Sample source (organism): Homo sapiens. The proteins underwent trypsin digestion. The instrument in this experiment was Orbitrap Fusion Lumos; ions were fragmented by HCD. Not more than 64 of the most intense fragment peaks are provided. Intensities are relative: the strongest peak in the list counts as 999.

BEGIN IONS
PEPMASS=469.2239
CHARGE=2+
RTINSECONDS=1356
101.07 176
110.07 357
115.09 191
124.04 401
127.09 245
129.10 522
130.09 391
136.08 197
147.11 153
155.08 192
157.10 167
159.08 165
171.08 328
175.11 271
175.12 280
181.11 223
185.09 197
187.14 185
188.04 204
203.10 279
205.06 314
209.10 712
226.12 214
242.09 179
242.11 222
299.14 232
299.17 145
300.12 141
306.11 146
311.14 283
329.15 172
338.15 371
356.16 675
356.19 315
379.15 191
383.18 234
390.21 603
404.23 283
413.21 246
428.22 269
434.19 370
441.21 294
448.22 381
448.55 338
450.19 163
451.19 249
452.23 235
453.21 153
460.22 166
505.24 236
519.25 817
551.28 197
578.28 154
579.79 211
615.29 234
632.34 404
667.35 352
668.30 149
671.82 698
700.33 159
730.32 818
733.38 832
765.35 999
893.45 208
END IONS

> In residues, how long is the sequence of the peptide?
It has 9 residues.

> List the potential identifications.
GM(+15.99)TLDATGR, probability 99%

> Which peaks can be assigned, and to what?
y1 175.12; b2 205.06; b3-CH4SO 242.11; b3 306.11; y4 404.23; precursor-H2O(2+) 460.22; y5 519.25; y6 632.34; y7 733.38

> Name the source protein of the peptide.
Fibrillin-1 (FBN1, P35555), residues 940 to 948.

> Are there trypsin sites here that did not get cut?
No missed cleavages.

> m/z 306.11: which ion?
What appears at m/z 306.11 is b3, namely the first 3 residues (GMT), charge 1+.